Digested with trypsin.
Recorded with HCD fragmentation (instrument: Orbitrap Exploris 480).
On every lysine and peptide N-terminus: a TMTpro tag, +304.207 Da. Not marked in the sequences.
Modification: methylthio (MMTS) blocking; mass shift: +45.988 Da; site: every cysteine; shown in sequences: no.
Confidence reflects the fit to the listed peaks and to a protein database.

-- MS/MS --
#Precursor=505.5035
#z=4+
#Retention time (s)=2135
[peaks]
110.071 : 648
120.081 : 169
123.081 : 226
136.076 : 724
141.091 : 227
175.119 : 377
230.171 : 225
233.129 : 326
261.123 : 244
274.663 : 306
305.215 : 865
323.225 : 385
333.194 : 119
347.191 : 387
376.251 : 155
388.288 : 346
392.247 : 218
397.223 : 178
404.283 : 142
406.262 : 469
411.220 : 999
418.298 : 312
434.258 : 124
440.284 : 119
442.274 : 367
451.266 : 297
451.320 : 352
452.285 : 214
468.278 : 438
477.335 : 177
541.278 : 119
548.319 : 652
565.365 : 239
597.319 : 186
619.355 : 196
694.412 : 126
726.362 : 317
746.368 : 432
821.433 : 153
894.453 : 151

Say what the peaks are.
411.220 b(4)++
305.215 cleaved tag
136.076 immonium Y
548.319 y(4)
110.071 immonium H
347.191 b(3)++
175.119 y(1)
442.274 b(1)
233.129 PY-CO internal
274.663 y(4)++
451.266 y(3)
261.123 PY internal
619.355 y(5)
821.433 b(4)
541.278 b(6)++

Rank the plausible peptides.
HHNQPYCGIAPYIR (0.99)

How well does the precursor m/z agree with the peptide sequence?
The calculated m/z equals 505.5058; accordingly, the error equals -4.5 ppm.

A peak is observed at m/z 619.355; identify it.
The identity of the m/z 619.355 peak is y(5): the last 5 residues (APYIR), charge 1+.

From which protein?
U1 small nuclear ribonucleoprotein 70 kDa (SNRNP70, P08621), residues 33 to 46.

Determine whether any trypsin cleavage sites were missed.
The peptide contains none.